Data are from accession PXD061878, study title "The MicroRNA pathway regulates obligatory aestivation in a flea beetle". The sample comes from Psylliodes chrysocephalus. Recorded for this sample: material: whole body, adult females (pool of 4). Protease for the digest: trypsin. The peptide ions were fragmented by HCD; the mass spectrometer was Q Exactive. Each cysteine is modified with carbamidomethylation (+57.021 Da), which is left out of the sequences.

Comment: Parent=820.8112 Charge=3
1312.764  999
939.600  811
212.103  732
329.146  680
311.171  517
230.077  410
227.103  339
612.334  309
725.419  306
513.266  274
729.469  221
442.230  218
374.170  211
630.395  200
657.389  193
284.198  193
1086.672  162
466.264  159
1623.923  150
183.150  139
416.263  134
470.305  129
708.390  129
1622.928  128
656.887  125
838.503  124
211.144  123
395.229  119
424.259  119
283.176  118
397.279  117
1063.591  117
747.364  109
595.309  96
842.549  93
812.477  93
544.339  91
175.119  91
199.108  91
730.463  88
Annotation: 175.119: y1 +R; 416.263: y4 +GAL; 630.395: y6 +TL; 729.469: y7 +V; 842.549: y8 +I; 939.600: y9 +P; 470.305: y9²⁺; 1086.672: y10 +F; 1312.764: y12 +PE; 656.887: y12²⁺; 1622.928: y15 +PNV; 230.077: b2 +ND; 329.146: b3 +V; 442.230: b4 +I; 513.266: b5 +A; 612.334: b6 +V; 725.419: b7 +L; 838.503: b8 +L; 595.309: b6-NH3; 708.390: b7-NH3; 183.150: int(LP-CO); 199.108: int(PE-CO); 211.144: int(LP); 212.103: int(PN); 227.103: int(PE); 284.198: int(VIA); 311.171: int(PNV); 374.170: int(PEF); 397.279: int(IAVL); 424.259: int(LPNV); 657.389: y12²⁺ iso1; 1623.923: y15 iso1
Call: NDVIAVLLPNVPEFPIVTLGALR - 99%
Mods: none | Formula: C115H190N28O31 | Calculated mass: 2459.4152 Da | Precursor error: -1.4 ppm | Bond coverage: 15 of 22 | From protein: 4-coumarate--CoA ligase (PSYICH_LOCUS8613, A0A9P0GCQ5) | Protein's organism: Psylliodes chrysocephalus | Order not fixed by the main ion series: N1-D2, P9-V11, P12-E13, T18-L19, G20-L22